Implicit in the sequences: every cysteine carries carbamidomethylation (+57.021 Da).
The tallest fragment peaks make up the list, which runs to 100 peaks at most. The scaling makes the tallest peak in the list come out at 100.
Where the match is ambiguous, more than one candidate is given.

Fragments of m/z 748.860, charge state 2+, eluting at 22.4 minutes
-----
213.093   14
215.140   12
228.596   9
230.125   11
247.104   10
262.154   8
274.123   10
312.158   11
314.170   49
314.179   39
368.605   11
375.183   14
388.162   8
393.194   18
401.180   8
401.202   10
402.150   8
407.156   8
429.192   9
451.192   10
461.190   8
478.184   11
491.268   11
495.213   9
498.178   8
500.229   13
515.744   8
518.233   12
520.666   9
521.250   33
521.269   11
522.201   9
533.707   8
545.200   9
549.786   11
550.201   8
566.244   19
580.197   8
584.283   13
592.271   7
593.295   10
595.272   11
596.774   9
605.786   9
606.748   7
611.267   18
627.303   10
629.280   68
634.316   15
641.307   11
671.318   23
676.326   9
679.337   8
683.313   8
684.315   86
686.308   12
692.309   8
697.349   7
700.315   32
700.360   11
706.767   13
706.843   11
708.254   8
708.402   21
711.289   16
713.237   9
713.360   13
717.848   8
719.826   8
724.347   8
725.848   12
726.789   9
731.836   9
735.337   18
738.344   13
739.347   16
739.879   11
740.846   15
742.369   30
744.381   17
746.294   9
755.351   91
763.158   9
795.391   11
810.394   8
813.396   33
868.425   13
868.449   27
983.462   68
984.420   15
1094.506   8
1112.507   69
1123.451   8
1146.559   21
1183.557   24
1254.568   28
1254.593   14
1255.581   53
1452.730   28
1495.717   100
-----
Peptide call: IEAAEDIAYQMSR
Conf.: very strong, 99%
Modifications: none
Formula: C63H101N17O23S
Calculated mass: 1495.6977 Da
Bond coverage: 11 of 12
Residues the ladder does not order: S12-R13
Peak labels: {"a_2": 215.140, "y_2": 262.154, "b_3": 314.170, "y_3-H2O": 375.183, "y_3": 393.194, "y_4": 521.250, "y_10++": 592.271, "b_6-H2O": 611.267, "b_6": 629.280, "y_12-H2O++": 683.313, "y_5": 684.315, "y_12++": 692.309, "b_7-H2O": 724.347, "b_7": 742.369, "y_6": 755.351, "b_8-H2O": 795.391, "b_8": 813.396, "y_7": 868.425, "y_8": 983.462, "y_9-H2O": 1094.506, "y_9": 1112.507, "y_10": 1183.557, "y_11": 1254.568}

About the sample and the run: The peptides come from proteins digested with trypsin. The peptides were measured on timsTOF Pro.